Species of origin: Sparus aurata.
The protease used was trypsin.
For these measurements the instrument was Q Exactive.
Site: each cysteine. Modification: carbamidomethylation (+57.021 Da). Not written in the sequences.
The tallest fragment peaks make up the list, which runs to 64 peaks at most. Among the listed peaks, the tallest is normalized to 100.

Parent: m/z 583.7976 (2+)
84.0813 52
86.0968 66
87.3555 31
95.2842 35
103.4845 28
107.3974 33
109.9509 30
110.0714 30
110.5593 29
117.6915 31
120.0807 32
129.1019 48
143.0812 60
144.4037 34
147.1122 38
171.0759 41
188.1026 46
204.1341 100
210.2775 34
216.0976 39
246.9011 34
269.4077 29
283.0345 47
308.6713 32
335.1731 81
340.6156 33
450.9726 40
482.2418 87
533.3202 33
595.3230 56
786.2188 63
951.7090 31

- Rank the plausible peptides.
  * NTENILFMGK (99%)

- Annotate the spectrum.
  84.08 Imm-K-NH3
86.10 Imm-L/I
120.08 Imm-F
129.10 y1-H2O
147.11 y1
188.10 a2
204.13 y2
216.10 b2
335.17 y3
482.24 y4
595.32 y5

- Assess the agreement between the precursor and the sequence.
  Theoretical m/z 583.7973; mass error +0.4 ppm.